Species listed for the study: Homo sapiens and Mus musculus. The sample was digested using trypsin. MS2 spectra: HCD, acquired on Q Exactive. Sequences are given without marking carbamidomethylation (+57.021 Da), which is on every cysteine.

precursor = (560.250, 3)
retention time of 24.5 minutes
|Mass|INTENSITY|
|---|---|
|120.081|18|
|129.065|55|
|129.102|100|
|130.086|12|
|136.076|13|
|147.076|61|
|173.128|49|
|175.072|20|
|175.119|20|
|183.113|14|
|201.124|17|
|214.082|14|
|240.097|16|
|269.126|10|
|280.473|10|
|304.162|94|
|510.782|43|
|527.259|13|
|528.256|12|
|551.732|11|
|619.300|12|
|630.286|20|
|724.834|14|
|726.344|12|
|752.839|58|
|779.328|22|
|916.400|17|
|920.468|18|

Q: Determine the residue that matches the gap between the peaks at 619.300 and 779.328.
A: The residue matching the gap of 160.028 is cysteine (C) with carbamidomethylation, residue mass 160.031.

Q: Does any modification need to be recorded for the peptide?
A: Negative.

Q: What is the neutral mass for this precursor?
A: Evaluating 3 × (m/z − 1.00728) gives 1677.728 Da.

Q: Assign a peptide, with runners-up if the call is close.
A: SSGSTTELHCVTDER
Assignment confidence: firm, 99%

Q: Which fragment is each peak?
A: 175.12 y1 | 304.16 y2 | 619.30 y5 | 779.33 y6 | 916.40 y7 | 630.29 y10^2 | 752.84 y13^2 | 175.07 b2 | 214.08 b3-H2O | 147.08 a2 | 173.13 internal-VT-CO | 183.11 internal-VT-H2O | 201.12 internal-VT